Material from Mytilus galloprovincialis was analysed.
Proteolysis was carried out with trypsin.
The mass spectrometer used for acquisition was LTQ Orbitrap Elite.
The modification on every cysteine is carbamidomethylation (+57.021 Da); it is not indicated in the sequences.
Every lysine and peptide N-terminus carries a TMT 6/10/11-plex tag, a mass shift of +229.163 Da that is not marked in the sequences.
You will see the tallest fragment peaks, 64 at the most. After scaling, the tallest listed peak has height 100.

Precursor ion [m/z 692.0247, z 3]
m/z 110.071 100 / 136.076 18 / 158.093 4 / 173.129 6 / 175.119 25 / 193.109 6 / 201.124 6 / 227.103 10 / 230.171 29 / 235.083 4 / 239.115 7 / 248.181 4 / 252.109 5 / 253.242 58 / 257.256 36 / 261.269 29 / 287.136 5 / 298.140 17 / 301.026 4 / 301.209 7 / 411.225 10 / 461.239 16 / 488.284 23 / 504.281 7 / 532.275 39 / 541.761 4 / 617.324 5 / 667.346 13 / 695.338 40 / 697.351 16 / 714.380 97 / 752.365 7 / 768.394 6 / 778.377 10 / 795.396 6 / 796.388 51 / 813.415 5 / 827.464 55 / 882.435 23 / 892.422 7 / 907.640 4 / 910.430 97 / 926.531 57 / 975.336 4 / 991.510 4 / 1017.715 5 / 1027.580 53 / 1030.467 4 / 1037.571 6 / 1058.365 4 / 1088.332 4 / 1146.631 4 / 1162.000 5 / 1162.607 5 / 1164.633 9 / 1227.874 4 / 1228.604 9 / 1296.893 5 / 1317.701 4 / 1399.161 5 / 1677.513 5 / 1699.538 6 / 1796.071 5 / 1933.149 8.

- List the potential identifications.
  ACAYTNHTVLPEALER (prob. 0.99)

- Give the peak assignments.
  imm H: 110.071
imm Y: 136.076
y1-NH3: 158.093
TV-CO internal: 173.129
y1: 175.119
TV internal: 201.124
PE internal: 227.103
tag ion: 230.171
HT internal: 239.115
NH internal: 252.109
y2-NH3: 287.136
PEA internal: 298.140
b1: 301.209
LPEA internal: 411.225
b2: 461.239
y4: 488.284
a3: 504.281
b3: 532.275
y5: 617.324
a4: 667.346
b4: 695.338
y6-NH3: 697.351
y6: 714.380
a5: 768.394
b5-H2O: 778.377
b5: 796.388
y7: 827.464
a6: 882.435
b6-H2O: 892.422
b6: 910.430
y8: 926.531
y9: 1027.580
b7-NH3: 1030.467
y10-H2O: 1146.631
y10: 1164.633

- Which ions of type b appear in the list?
  b1, b2, b3, b4, b5 and b6.